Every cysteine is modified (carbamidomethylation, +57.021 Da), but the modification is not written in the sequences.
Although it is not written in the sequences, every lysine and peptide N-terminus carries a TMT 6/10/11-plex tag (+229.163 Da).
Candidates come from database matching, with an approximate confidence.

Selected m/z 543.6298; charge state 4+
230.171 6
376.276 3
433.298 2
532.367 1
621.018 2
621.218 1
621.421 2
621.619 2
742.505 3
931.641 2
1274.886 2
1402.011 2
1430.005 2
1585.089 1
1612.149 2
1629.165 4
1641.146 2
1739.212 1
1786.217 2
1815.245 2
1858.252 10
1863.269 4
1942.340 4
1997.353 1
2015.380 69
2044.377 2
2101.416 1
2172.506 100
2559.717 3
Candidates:
- KQKKPLVGK: good
PTMs: only the fixed ones
Formula: C87[13C]20H188N19[15N]5O21
Error: -0.1 ppm
Bonds covered: 5 of 8
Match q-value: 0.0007
Protein match: Large ribosomal subunit protein uL4 (RPL4, P36578)
Position in protein: 391-399
Species: Homo sapiens
Observed mass: 2170.490 Da
Peak identities:
whole tag: 230.171
y1: 376.276
y5: 742.505
b4: 1430.005
a4: 1402.011
y2: 433.298
b7: 1739.212
y3: 532.367
y8: 1585.089

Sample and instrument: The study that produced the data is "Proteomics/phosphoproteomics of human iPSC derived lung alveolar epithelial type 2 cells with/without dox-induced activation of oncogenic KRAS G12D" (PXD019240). The sample was sourced from Homo sapiens. The enzyme used for digestion was trypsin. The peptides were measured on Q Exactive HF-X. Multiply charged fragments may be listed at their singly charged m/z, since the data were charge-deconvoluted.